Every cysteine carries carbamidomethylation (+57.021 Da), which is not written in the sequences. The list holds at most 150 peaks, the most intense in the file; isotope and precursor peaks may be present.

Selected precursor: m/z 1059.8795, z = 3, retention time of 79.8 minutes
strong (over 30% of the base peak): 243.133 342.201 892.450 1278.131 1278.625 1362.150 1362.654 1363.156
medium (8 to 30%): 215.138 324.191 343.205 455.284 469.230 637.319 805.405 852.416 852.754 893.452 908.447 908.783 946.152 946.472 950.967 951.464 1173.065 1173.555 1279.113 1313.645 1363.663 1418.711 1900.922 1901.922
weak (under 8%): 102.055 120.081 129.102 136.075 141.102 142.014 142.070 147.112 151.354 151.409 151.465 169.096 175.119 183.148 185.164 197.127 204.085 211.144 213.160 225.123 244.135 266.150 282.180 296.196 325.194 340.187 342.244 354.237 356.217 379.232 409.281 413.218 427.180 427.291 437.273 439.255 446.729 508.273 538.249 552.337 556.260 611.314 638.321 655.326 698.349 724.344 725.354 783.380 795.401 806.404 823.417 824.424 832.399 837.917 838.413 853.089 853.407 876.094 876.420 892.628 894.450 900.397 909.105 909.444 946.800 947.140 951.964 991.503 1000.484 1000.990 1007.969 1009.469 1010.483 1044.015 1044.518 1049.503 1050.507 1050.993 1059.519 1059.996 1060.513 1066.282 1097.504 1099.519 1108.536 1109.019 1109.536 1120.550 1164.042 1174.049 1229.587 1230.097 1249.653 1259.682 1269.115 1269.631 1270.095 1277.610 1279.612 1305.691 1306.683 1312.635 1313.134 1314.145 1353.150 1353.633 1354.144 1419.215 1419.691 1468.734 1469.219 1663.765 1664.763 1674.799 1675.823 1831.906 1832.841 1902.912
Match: EIVLPAPIEESVPEPEAEKEVPPSPTHEK - 99%
PTMs: none
Calculated mass: 3176.6129 Da
Error: +1.2 ppm
Bond coverage: 18 of 28
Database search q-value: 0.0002
Source protein: Uncharacterized protein (MARPO_0081s0068, A0A2R6WKH0)
Taxon: Marchantia polymorpha
Observed mass: 3176.617 Da
Order not fixed by the main ion series: E1-I2, S11-V12, P13-E14, P15-K19, E20-V21, P25-T26, H27-E28
What each peak is: 102.055 (a1+) | 129.102 (y1-H2O+) | 141.102 (int(PA-CO)) | 147.112 (y1+) | 169.096 (int(PA)) | 183.148 (int(LP-CO)) | 185.164 (int(IV-CO)) | 197.127 (int(VP)) | 211.144 (int(LP)) | 213.160 (int(IV)) | 215.138 (a2+) | 225.123 (b2-H2O+) | 243.133 (b2+) | 244.135 (b2+ iso1) | 266.150 (int(PAP)) | 282.180 (int(LPA)) | 324.191 (b3-H2O+) | 325.194 (b3-H2O+ iso1) | 340.187 (int(PIE)) | 342.201 (b3+) | 343.205 (b3+ iso1) | 379.232 (int(LPAP)) | 413.218 (y3+) | 427.180 (int(EPEA)) | 427.291 (a4+) | 437.273 (b4-H2O+) | 446.729 (y8++) | 455.284 (b4+) | 469.230 (int(PIEE)) | 508.273 (int(PAPIE)) | 552.337 (b5+) | 556.260 (int(PIEES)) | 611.314 (y5+) | 637.319 (int(PAPIEE)) | 638.321 (int(PAPIEE) iso1) | 655.326 (int(PIEESV)) | 698.349 (y6+) | 795.401 (y7+) | 837.917 (y15++) | 838.413 (y15++ iso1) | 892.450 (y8+) | 893.452 (y8+ iso1) | 894.450 (y8+ iso2) | 950.967 (y17++) | 951.464 (y17++ iso1) | 951.964 (y17++ iso2) | 1044.015 (y19++) | 1044.518 (y19++ iso1) | 1099.519 (y20-H2O++) | 1108.536 (y20++) | 1120.550 (y10+) | 1164.042 (y21-H2O++) | 1173.065 (y21++) | 1229.587 (y22++) | 1230.097 (y22++ iso1) | 1259.682 (b12-H2O+) | 1269.115 (y23-H2O++) | 1278.131 (y23++) | 1278.625 (y23++ iso1) | 1313.645 (y24++) | 1314.145 (y24++ iso1) | 1353.150 (y25-H2O++) | 1418.711 (y26++) | 1419.215 (y26++ iso1) | 1900.922 (y17+) | 1901.922 (y17+ iso1) | 1902.912 (y17+ iso2)

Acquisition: The sample was prepared from Marchantia polymorpha. The study compares Marchantia polymorpha knock-down mutants of the FERONIA homolog (Mpfer-1) and the MARIS homolog (Mpmri-1) with wild-type Tak-1 and Tak-2 by transcriptomics and proteomics. It asks how these cell wall integrity components regulate defense and abscisic acid responses. The digesting enzyme was trypsin. How were the spectra acquired? On Q Exactive Plus, using HCD.